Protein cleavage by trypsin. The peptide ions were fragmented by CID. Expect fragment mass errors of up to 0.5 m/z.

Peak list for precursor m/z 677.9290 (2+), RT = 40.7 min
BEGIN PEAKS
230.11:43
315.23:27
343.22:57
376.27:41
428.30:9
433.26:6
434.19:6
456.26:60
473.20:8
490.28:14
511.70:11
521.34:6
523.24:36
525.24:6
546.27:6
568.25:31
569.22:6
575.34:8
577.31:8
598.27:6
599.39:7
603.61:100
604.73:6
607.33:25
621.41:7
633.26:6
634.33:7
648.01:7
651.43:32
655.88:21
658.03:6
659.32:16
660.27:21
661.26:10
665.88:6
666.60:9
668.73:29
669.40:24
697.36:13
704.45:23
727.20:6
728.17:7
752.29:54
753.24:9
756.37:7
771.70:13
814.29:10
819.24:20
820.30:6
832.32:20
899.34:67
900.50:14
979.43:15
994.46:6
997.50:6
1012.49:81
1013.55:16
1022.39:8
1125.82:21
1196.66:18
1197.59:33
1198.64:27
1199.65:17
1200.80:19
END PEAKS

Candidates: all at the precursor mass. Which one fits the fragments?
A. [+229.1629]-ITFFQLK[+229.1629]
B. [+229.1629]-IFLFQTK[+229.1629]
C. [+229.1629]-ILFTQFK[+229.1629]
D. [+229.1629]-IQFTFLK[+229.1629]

C, [+229.1629]-ILFTQFK[+229.1629].

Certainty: 99%
Peak assignments: 315.23 (a1) | 343.22 (b1) | 376.27 (y1) | 428.30 (a2) | 456.26 (b2) | 523.24 (y2) | 575.34 (a3) | 603.61 (b3) | 604.73 (b3 isotope) | 633.26 (y3-H2O) | 634.33 (y3-NH3) | 651.43 (y3) | 668.73 (p-H2O^2+) | 704.45 (b4) | 752.29 (y4) | 753.24 (y4 isotope) | 814.29 (b5-H2O) | 832.32 (b5) | 899.34 (y5) | 900.50 (y5 isotope) | 979.43 (b6) | 994.46 (y6-H2O) | 1012.49 (y6) | 1013.55 (y6 isotope)